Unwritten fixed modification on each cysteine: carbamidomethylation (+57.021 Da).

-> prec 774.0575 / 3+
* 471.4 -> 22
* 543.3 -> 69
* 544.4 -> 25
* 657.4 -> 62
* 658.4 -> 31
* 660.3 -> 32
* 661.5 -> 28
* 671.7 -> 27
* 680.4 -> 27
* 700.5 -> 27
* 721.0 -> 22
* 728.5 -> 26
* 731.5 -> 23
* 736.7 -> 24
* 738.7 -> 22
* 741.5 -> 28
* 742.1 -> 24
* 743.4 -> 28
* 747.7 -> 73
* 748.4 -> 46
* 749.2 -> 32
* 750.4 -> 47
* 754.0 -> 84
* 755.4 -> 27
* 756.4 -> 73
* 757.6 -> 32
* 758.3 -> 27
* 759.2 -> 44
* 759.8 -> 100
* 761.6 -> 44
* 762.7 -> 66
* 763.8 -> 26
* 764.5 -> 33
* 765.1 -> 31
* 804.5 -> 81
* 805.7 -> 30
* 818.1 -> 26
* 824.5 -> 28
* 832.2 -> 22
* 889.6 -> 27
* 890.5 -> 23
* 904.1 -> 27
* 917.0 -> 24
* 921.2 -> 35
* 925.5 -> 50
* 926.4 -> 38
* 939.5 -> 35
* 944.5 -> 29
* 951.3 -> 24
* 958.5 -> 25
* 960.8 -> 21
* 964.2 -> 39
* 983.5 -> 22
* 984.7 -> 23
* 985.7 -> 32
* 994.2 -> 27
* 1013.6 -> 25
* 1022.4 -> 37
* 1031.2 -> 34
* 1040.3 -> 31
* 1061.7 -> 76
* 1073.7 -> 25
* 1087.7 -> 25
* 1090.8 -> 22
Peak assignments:
mz,ion
543.3,y5
657.4,y6 +N
804.5,y7 +F
1090.8,y9 +ER(+0.98)
925.5,y16^2
1061.7,y19^2 +ANS
471.4,b5
824.5,b9
939.5,b10 +D
680.4,b13^2 +YQE
759.2,b14^2 +R(+0.98)
889.6,b16^2 +FN
1031.2,b19^2 +PSV
1087.7,b20^2 +L
944.5,y8-NH3
544.4,y5 isotope
658.4,y6 isotope
805.7,y7 isotope
Peptide: VVANSPANADYQER(+0.98)FNPSVLK (85%) / something unlisted (15%)
Formula: C102H158N28O34
Bonds covered: 11 of 20
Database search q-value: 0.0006
Neutral mass: 2319.151 Da
Order not shown by the fragments: A3-S5, P6-A9, Y11-Q12, P17-V19

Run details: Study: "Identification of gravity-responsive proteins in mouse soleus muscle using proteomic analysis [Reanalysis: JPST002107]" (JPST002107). Taxon: Mus musculus. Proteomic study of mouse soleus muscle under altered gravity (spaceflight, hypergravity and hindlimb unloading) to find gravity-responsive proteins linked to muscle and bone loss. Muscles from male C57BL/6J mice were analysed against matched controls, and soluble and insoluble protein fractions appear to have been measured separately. Experimental condition: strain: C57BL/6J; material: soleus muscle; treatment: hindlimb unloading. Proteolysis: trypsin. These spectra were measured on LTQ Orbitrap Elite. Fragment tolerance: 0.5 m/z.